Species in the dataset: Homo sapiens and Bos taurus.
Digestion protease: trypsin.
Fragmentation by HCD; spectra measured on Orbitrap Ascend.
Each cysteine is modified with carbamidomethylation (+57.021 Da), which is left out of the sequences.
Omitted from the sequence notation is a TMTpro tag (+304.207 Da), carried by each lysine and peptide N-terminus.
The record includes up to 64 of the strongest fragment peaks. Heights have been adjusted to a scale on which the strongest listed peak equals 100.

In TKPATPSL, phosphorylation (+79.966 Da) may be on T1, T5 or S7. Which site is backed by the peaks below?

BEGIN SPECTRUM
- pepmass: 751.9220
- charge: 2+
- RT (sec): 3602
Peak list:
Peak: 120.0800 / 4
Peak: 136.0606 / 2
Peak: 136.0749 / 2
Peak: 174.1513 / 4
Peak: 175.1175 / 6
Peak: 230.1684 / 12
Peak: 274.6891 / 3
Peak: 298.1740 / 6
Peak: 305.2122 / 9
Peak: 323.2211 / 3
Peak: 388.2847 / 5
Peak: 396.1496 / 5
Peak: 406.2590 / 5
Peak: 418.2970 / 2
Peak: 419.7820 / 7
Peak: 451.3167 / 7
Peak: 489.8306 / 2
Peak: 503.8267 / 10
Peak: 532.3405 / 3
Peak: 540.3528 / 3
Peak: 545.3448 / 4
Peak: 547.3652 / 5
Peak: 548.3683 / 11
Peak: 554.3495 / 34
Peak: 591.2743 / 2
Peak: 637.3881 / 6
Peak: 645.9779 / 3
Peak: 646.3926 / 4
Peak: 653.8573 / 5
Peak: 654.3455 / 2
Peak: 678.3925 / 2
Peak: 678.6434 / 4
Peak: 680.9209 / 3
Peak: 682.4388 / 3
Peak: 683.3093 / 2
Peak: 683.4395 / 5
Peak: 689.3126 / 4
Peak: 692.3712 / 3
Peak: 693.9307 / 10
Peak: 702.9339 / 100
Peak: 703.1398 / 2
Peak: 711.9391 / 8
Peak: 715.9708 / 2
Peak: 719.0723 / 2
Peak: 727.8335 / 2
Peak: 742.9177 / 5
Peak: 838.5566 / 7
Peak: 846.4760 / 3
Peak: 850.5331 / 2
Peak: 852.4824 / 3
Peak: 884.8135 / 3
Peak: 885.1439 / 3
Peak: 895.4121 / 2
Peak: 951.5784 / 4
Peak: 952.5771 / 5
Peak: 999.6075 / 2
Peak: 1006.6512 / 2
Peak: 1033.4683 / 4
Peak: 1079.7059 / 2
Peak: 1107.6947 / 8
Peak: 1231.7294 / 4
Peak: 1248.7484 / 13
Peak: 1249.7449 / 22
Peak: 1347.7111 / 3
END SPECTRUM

S7 is the site: TKPATPS[Phospho]L. The fragment evidence, y3 at 396.1496, b5^2 at 554.3495 and b5 at 1107.6947, agrees with S7 but not with T5. Take b4^2 at 503.8267, b5^2 at 554.3495 and b5 at 1107.6947: this evidence fits S7 and not T1.

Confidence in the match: 0.98
Interpreted peaks: 298.1740: y3-98, 305.2122: intact tag, 396.1496: y3, 406.2590: b1, 503.8267: b4^2, 545.3448: b5-18^2, 554.3495: b5^2, 637.3881: b7-98^2, 702.9339: precursor-98^2, 742.9177: precursor-18^2, 838.5566: b2, 999.6075: y7-98, 1006.6512: b4, 1107.6947: b5